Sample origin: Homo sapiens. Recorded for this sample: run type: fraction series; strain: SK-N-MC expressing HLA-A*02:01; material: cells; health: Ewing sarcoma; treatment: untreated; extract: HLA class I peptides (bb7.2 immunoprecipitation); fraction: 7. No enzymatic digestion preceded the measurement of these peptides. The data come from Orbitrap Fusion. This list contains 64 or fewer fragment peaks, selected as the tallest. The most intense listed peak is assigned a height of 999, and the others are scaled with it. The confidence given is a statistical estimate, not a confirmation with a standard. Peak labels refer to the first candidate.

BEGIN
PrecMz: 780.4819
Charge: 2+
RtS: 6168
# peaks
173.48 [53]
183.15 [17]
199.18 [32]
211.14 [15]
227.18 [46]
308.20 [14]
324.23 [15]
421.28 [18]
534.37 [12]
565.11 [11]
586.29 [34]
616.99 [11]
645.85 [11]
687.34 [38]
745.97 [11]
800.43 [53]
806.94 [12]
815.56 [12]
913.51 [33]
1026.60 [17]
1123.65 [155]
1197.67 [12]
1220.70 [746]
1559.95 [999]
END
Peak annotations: [(586.29, "y6+"), (687.34, "y7+"), (800.43, "y8+"), (913.51, "y9+"), (1026.60, "y10+"), (1123.65, "y11+"), (1220.70, "y12+"), (227.18, "b2+"), (534.37, "b5+"), (199.18, "a2+"), (1559.95, "prec+"), (183.15, "internal-LP-CO"), (211.14, "internal-LP"), (308.20, "internal-LPP"), (324.23, "internal-LLP"), (421.28, "internal-LLPP")]
Likeliest peptide: LLLPPLLLTPRAGDA 99%
Mods: none | Formula: C73H126N18O19 | Calculated mass: 1558.9447 Da | Precursor error: +2.9 ppm | Cleavages seen: 8 of 14